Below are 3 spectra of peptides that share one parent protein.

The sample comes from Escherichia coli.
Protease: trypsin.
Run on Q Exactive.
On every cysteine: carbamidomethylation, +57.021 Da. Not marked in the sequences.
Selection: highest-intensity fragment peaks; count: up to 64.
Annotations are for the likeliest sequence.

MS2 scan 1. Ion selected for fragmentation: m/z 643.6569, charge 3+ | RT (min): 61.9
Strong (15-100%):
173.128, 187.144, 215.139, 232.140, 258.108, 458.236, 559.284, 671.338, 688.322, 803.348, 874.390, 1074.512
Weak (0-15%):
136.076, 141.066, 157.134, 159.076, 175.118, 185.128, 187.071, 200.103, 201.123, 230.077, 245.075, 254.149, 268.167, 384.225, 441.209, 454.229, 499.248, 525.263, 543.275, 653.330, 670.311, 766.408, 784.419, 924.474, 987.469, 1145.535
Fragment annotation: 175.118 = y1, 232.140 = y2, 458.236 = y4, 559.284 = y5, 688.322 = y6, 803.348 = y7, 874.390 = y8, 987.469 = y9, 1074.512 = y10, 1145.535 = y11, 215.139 = b2, 543.275 = b6, 671.338 = b7, 784.419 = b8, 441.209 = y4-17, 670.311 = y6-18, 268.167 = b3-18, 454.229 = b5-18, 525.263 = b6-18, 653.330 = b7-18, 766.408 = b8-18, 924.474 = b10-18, 187.144 = a2, 141.066 = internal AS-18, 157.134 = internal LA-28, 159.076 = internal AS, 173.128 = internal SL-28, 185.128 = internal LA, 187.071 = internal AD, 200.103 = internal AQ, 201.123 = internal SL, 245.075 = internal DE, 258.108 = internal ADA, 384.225 = internal AAQL
Leading candidate: TLADAAQLASLADETPEGR (0.99)

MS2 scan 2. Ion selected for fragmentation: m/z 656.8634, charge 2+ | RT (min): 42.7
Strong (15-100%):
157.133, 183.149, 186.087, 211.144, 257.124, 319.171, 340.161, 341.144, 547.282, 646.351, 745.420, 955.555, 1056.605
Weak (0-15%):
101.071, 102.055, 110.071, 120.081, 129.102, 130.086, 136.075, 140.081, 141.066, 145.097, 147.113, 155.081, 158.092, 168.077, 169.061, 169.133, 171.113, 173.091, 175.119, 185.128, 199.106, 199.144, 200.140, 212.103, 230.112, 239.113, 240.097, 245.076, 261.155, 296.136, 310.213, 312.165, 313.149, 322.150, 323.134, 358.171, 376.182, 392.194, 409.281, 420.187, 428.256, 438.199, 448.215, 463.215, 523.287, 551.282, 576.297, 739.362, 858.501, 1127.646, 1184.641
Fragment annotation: 175.119 = y1, 319.171 = y3, 448.215 = y4, 547.282 = y5, 646.351 = y6, 745.420 = y7, 858.501 = y8, 955.555 = y9, 1056.605 = y10, 1127.646 = y11, 186.087 = b2, 257.124 = b3, 358.171 = b4, 168.077 = b2-18, 169.061 = b2-17, 239.113 = b3-18, 240.097 = b3-17, 340.161 = b4-18, 341.144 = b4-17, 438.199 = b5-17, 551.282 = b6-17, 101.071 = a1, 158.092 = a2, 145.097 = internal AT-28, 155.081 = internal AT-18, 171.113 = internal TP-28, 173.091 = internal AT, 183.149 = internal PL-28, 199.106 = internal TP, 199.144 = internal VV, 211.144 = internal PL, 212.103 = internal GAT-18, 230.112 = internal GAT, 310.213 = internal PLV, 409.281 = internal PLVV, 102.055 = immonium E
Leading candidate: QGATPLVVVEGSR (0.99)

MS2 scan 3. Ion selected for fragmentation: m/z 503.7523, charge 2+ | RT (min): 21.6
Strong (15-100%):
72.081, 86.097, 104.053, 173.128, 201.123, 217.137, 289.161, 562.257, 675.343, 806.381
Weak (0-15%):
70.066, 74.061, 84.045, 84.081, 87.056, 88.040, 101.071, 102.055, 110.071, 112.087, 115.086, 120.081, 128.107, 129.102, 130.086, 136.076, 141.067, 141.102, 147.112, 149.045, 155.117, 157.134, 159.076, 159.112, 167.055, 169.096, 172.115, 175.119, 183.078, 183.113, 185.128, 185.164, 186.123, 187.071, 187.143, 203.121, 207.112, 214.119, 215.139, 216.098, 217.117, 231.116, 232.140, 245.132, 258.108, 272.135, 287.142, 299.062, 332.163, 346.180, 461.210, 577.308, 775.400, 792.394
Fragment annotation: 175.119 = y1, 289.161 = y2, 461.210 = y4, 562.257 = y5, 675.343 = y6, 806.381 = y7, 201.123 = b2, 332.163 = b3, 272.135 = y2-17, 183.113 = b2-18, 74.061 = a1, 173.128 = a2, 141.067 = internal TG-18, 159.076 = internal TG, 187.143 = internal IT-28, 203.121 = internal VM-28, 215.139 = internal IT, 217.137 = internal MI-28, 231.116 = internal VM, 245.132 = internal MI, 346.180 = internal MIT, 72.081 = immonium V, 86.097 = immonium L/I, 87.056 = immonium N, 88.040 = immonium D, 104.053 = immonium M, 112.087 = immonium R-17
Leading candidate: TVMITGDNR (0.99)

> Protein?
Potassium-transporting ATPase ATP-binding subunit (kdpB, Q8X9F9).

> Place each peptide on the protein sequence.
TLADAAQLASLADETPEGR (332-350), QGATPLVVVEGSR (426-438), TVMITGDNR (467-475).

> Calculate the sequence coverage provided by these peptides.
6% (41 of 682 residues).